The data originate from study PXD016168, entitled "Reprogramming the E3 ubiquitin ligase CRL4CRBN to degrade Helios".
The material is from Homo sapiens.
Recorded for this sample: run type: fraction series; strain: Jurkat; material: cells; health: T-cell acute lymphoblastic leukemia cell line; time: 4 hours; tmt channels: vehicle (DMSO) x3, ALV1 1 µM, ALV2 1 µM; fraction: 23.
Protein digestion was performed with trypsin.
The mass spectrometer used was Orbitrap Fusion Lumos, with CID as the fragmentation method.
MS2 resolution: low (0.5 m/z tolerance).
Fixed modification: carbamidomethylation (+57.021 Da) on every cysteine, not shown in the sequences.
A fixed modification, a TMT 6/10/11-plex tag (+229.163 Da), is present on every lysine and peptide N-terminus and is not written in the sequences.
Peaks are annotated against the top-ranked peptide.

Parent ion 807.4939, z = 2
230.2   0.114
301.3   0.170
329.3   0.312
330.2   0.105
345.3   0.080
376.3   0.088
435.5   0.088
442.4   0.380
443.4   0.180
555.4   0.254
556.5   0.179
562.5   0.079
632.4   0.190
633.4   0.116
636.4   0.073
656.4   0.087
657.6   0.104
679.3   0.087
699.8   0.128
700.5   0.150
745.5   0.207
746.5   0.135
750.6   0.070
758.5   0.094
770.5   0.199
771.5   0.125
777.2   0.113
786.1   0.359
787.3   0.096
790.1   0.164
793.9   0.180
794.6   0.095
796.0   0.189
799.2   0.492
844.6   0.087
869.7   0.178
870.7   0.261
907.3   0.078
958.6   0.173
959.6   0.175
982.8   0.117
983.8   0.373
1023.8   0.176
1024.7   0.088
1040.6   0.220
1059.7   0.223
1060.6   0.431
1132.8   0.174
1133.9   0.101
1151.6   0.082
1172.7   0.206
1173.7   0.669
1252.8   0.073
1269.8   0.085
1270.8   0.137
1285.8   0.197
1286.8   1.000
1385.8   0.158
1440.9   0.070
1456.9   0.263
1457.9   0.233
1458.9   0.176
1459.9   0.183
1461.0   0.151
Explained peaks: 345.3 y3, 632.4 y6, 745.5 y7, 844.6 y8, 958.6 y9, 1059.7 y10, 1172.7 y11, 1285.8 y12, 329.3 b1, 442.4 b2, 555.4 b3, 656.4 b4, 770.5 b5, 869.7 b6, 982.8 b7, 1269.8 b10, 1252.8 b10-NH3, 301.3 a1, 771.5 b5 M+1
Suggested sequence: VILTNVLGTELGR
Confidence: 99%
PTMs: only the fixed ones
Elemental formula: C69[13C]4H129N18[15N]O21
Share of listed intensity explained: 28%
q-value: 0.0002
Protein match: Sentrin-specific protease 7 (SENP7, Q9BQF6)
Protein positions: 165-177
Order not fixed by the main ion series: G8-E10, L11-R13